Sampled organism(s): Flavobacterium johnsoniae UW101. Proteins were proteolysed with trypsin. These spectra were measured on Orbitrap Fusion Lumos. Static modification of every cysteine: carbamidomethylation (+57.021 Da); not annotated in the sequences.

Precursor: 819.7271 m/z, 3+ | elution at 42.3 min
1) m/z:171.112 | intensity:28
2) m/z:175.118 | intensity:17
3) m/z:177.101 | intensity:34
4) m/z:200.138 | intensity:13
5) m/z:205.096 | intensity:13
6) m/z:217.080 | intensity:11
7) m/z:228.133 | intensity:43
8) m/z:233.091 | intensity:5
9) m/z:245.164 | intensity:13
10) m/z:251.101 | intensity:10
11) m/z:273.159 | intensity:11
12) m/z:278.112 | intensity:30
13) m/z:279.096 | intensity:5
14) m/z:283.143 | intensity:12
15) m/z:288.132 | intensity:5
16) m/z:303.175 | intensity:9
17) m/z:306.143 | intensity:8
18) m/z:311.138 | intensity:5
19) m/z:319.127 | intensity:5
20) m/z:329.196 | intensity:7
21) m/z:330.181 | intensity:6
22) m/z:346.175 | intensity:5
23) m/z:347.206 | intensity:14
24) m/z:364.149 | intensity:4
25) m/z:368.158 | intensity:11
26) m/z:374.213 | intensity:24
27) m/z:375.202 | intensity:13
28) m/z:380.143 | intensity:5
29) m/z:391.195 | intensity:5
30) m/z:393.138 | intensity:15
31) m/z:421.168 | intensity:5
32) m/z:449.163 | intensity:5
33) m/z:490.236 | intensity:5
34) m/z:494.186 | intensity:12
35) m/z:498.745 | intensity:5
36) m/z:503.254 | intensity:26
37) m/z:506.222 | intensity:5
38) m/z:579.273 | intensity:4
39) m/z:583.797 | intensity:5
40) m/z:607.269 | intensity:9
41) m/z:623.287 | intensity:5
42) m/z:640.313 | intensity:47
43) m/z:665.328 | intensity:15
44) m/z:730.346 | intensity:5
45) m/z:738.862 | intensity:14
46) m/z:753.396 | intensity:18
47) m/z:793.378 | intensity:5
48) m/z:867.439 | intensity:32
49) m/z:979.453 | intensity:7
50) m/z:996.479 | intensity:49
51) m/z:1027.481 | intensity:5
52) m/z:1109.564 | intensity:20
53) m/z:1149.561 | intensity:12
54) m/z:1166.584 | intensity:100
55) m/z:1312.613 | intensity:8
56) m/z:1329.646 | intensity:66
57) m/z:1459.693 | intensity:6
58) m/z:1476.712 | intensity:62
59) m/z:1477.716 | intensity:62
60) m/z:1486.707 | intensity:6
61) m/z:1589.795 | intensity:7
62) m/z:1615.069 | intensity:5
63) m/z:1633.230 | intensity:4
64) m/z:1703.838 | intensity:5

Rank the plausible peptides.
GLGFTDYNIFYGIENLHEAQR
How sure: very high

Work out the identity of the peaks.
1166.584: y10, 1329.646: y11, 1477.716: y12 isotope, 1476.712: y12, 996.479: y8, 640.313: y5, 228.133: b3, 177.101: internal GF-CO, 867.439: y7, 278.112: internal YN, 171.112: b2, 503.254: y4, 374.213: y3, 1109.564: y9, 753.396: y6, 175.118: y1, 665.328: y11 2+, 393.138: internal DYN, 347.206: a4, 738.862: y12 2+, 200.138: a3, 205.096: internal GF, 375.202: b4, 494.186: internal TDYN, 283.143: internal FY-CO, 1149.561: y10-NH3, 217.080: internal TD, 368.158: internal FYG, 251.101: internal DY-CO, 303.175: y2, 1312.613: y11-NH3, 306.143: internal GFT, 1589.795: y13, 979.453: y8-NH3, 1459.693: y12-NH3, 506.222: internal DYNI, 279.096: internal DY, 623.287: y5-NH3, 311.138: internal FY, 380.143: internal TDY, 421.168: internal GFTD, 1703.838: y14, 583.797: y10 2+, 391.195: internal YNI, 288.132: internal GFT-H2O, 498.745: y8 2+, 730.346: y12-NH3 2+, 364.149: internal FTD

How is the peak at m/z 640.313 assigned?
The peak at m/z 640.313 is the ion y5, which here means the last 5 residues (HEAQR), charge 1+.